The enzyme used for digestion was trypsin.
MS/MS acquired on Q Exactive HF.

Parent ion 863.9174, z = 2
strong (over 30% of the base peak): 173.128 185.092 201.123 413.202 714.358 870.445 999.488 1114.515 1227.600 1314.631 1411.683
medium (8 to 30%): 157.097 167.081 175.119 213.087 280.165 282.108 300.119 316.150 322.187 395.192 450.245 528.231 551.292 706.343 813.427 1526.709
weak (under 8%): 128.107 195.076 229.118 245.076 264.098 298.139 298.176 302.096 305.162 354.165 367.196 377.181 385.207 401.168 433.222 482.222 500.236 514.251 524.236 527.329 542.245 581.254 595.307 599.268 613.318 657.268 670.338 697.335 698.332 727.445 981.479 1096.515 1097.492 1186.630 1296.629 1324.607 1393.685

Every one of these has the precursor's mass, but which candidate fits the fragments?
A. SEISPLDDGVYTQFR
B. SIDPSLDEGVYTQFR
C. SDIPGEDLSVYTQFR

Answer B: SIDPSLDEGVYTQFR.

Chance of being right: 99%
Ion assignments: 157.097 = internal GV; 167.081 = internal PS-H2O; 173.128 = a2; 175.119 = y1; 185.092 = internal PS; 201.123 = b2; 213.087 = internal DP; 229.118 = internal ID; 245.076 = internal DE; 280.165 = internal PSL-H2O; 282.108 = internal DPS-H2O; 298.139 = b3-H2O; 298.176 = internal PSL; 300.119 = internal DPS; 302.096 = internal DEG; 305.162 = y2-NH3; 316.150 = b3; 322.187 = y2; 377.181 = internal TQF; 385.207 = a4; 395.192 = b4-H2O; 401.168 = internal DEGV; 413.202 = b4; 433.222 = y3-NH3; 450.245 = y3; 482.222 = b5-H2O; 500.236 = b5; 542.245 = internal PSLDE; 551.292 = y4; 595.307 = b6-H2O; 599.268 = internal PSLDEG; 613.318 = b6; 697.335 = y5-NH3; 706.343 = y12^2+; 714.358 = y5; 813.427 = y6; 870.445 = y7; 981.479 = y8-H2O; 999.488 = y8; 1097.492 = y9-NH3; 1114.515 = y9; 1227.600 = y10; 1296.629 = y11-H2O; 1314.631 = y11; 1393.685 = y12-H2O; 1411.683 = y12; 1526.709 = y13